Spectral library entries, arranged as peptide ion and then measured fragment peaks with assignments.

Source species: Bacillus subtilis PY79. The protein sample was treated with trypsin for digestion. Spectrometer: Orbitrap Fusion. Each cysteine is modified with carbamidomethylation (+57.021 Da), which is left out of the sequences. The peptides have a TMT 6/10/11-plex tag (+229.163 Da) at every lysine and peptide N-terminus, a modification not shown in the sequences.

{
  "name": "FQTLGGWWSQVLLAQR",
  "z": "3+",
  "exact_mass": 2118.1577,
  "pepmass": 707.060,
  "mz": [132.081, 159.092, 175.120, 181.084, 187.087, 216.099, 230.171, 248.182, 259.268, 286.152, 315.168, 357.190, 374.216, 377.241, 433.299, 487.301, 505.300, 578.353, 600.386, 605.350, 606.348, 643.439, 691.437, 699.454, 701.423, 719.432, 776.454, 805.482, 810.489, 827.513, 833.476, 897.523, 914.546, 991.560, 1019.555, 1032.586, 1076.577, 1100.625, 1145.598, 1205.634],
  "abundance": [71, 999, 162, 65, 71, 102, 136, 208, 354, 77, 96, 59, 196, 110, 80, 283, 190, 71, 516, 91, 372, 145, 72, 341, 61, 324, 382, 69, 96, 259, 1000, 67, 686, 571, 598, 75, 94, 214, 91, 62],
  "ion": ["", "immonium W", "y1", "", "", "int(SQ)", "whole tag", "", "", "y2-NH3", "int(SQV)", "y3-NH3", "y3", "b1", "", "y4", "b2", "a3", "y5", "", "b3", "", "a4", "y6", "b4-H2O", "b4", "b5", "a6", "y7-NH3", "y7", "b6", "y8-NH3", "y8", "a7", "b7", "", "", "y9", "", "b8"]
}
Confidence: 0.99